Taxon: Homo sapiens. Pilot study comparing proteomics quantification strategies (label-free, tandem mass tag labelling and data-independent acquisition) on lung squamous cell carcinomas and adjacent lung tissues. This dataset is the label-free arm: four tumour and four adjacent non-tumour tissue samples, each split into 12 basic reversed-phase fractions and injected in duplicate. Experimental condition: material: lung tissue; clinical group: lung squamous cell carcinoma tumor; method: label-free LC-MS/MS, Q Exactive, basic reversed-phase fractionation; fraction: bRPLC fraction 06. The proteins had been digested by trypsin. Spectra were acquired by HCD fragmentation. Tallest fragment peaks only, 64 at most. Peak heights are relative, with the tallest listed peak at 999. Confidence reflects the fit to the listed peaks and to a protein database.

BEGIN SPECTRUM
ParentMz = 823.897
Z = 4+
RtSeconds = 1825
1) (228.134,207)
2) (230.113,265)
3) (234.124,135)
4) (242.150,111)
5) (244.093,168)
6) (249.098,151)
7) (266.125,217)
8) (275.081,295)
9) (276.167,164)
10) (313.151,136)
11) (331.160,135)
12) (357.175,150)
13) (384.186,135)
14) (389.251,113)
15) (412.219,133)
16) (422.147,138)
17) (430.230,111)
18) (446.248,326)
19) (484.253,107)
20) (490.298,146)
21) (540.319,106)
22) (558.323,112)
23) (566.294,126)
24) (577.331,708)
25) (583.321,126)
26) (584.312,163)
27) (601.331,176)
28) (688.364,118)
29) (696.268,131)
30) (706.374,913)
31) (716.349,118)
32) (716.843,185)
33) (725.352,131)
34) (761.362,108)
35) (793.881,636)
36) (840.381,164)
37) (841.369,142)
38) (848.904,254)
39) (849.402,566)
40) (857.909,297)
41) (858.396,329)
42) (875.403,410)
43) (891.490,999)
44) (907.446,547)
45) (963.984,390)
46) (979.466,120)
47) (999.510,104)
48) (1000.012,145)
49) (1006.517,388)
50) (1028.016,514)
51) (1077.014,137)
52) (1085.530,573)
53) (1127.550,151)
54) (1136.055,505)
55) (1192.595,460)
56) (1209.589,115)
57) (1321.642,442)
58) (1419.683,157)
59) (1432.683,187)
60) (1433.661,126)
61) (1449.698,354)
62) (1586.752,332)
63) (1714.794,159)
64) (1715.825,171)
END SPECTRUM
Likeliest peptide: [Carbamyl]-KTQTVC[Carbamidomethyl]NFTDGALVQHQEWDGKESTITR (0.99)
Modified residues: carbamylation on the N-terminus and carbamidomethylation on C6
Molecular formula: C139H218N42O49S
Calculated mass: 3291.5579 Da
Intensity explained: 85%
Cleavages seen: 21 of 27
Precursor neutral mass: 3291.559 Da
Order not shown by the fragments: K1-V5, G21-K22, T27-R28
Peak identities:
* 228.134 = int. VQ
* 230.113 = int. TQ
* 242.150 = int. GAL
* 244.093 = int. DGA
* 266.125 = int. QH
* 275.081 = int. C[Carbamidomethyl]N
* 276.167 = y2
* 313.151 = int. TQT-H2O
* 331.160 = int. TQT
* 357.175 = int. DGAL
* 384.186 = b3-NH3
* 389.251 = y3
* 422.147 = int. C[Carbamidomethyl]NF
* 430.230 = int. TQTV
* 446.248 = y8++
* 484.253 = b4-H2O
* 490.298 = y4
* 577.331 = y5
* 583.321 = b5-H2O
* 601.331 = b5
* 688.364 = y6-H2O
* 706.374 = y6
* 716.349 = y12-H2O++
* 716.843 = y12-NH3++
* 725.352 = y12++
* 761.362 = b6
* 793.881 = y13++
* 848.904 = y14-H2O++
* 849.402 = y14-NH3++
* 857.909 = y14++
* 875.403 = b7
* 891.490 = y8
* 907.446 = y15++
* 963.984 = y16++
* 999.510 = y17++
* 1000.012 = y17++ isotope
* 1006.517 = y9
* 1028.016 = y18++
* 1077.014 = y19-NH3++
* 1085.530 = y19++
* 1127.550 = y20-NH3++
* 1136.055 = y20++
* 1192.595 = y10
* 1209.589 = y21++
* 1321.642 = y11
* 1432.683 = y12-NH3
* 1449.698 = y12
* 1586.752 = y13